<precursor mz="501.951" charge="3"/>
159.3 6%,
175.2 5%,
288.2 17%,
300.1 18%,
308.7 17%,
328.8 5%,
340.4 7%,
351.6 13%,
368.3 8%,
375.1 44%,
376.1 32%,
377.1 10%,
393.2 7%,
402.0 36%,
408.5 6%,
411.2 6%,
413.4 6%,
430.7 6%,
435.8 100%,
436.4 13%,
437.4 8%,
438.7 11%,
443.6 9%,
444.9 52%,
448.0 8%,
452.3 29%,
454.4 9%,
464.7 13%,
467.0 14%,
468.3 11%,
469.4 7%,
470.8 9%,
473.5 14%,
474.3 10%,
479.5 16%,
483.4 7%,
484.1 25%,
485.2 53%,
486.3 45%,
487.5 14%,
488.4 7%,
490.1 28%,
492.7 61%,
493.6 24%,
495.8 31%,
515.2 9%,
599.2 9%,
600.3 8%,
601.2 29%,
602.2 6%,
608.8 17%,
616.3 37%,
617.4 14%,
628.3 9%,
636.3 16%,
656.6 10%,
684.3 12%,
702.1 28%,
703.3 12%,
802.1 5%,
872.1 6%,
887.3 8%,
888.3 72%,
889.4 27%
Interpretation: [TMT6plex]-EELTWLQSLR [99%]
Modified residues: a TMT 6/10/11-plex tag on the N-terminus
Formula: C65[13C]4H111N16[15N]O20
Observed mass: 1502.831 Da
Interpreted peaks:
| m/z | ion |
|---|---|
| 175.2 | y1 |
| 288.2 | y2 |
| 375.1 | y3 |
| 616.3 | y5 |
| 308.7 | y5(2+) |
| 402.0 | y6(2+) |
| 452.3 | y7(2+) |
| 601.2 | b3 |
| 702.1 | b4 |
| 888.3 | b5 |
| 444.9 | b5(2+) |
| 608.8 | b8(2+) |
| 684.3 | b4-18 |
| 435.8 | b5-18(2+) |
| 495.8 | p-18(3+) |
| 602.2 | b3 iso1 |
| 617.4 | y5 iso1 |
| 703.3 | b4 iso1 |
| 889.4 | b5 iso1 |

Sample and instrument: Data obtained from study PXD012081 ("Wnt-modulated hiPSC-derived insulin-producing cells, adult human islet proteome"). The sample is from Homo sapiens. The sample: run type: fraction series; material: hiPSC-derived pancreatic endocrine cells and adult pancreatic islets (mixed in TMT pool); extract: basic pH reversed-phase peptide fraction. The protease here was trypsin. Spectra from Orbitrap Fusion, fragmentation method CID. Fragments were measured at unit resolution, so match them within 0.5 m/z.